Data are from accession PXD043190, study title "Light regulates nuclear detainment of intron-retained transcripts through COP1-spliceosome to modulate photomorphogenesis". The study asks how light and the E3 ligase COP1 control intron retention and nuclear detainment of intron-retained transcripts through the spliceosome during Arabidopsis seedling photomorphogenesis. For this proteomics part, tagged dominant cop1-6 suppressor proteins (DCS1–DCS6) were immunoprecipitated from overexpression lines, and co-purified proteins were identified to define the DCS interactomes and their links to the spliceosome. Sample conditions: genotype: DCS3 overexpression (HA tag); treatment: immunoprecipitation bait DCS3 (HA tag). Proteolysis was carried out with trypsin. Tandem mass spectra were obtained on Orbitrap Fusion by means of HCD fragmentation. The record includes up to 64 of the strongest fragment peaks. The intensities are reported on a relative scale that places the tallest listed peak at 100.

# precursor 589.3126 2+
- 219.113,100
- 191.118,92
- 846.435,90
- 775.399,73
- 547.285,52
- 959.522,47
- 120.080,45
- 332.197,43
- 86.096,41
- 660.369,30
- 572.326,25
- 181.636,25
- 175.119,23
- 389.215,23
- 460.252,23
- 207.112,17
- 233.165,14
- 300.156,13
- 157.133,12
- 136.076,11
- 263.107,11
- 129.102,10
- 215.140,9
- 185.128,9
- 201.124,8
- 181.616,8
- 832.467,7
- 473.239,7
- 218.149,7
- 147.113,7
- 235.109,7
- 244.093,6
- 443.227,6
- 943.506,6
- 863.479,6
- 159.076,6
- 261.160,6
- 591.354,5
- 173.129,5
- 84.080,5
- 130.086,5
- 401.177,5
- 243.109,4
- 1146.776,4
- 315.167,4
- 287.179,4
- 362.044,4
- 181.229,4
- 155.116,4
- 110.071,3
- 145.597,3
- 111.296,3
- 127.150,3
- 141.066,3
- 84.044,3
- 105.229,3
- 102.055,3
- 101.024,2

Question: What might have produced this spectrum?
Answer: AFLADLSAGNAK
Match probability: 0.99

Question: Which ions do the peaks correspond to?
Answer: imm. K-NH3 at 84.080, imm. L/I at 86.096, imm. F at 120.080, y1-H2O at 129.102, y1-NH3 at 130.086, int SA-H2O at 141.066, y1 at 147.113, int LA-CO at 157.133, int SA at 159.076, int LA at 185.128, a2 at 191.118, y2-NH3 at 201.124, y2 at 218.149, b2 at 219.113, int FL-CO at 233.165, int AGN at 243.109, int FL at 261.160, int LAD at 300.156, y3-NH3 at 315.167, b3 at 332.197, y4 at 389.215, y5-NH3 at 443.227, y5 at 460.252, y6 at 547.285, y7 at 660.369, y8 at 775.399, b9 at 846.435, y10 at 959.522

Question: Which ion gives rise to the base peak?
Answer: Identity of m/z 219.113: b2 - the first 2 residues (AF), charge 1+.

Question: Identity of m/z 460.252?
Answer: m/z 460.252 is y5: the last 5 residues (AGNAK), charge 1+.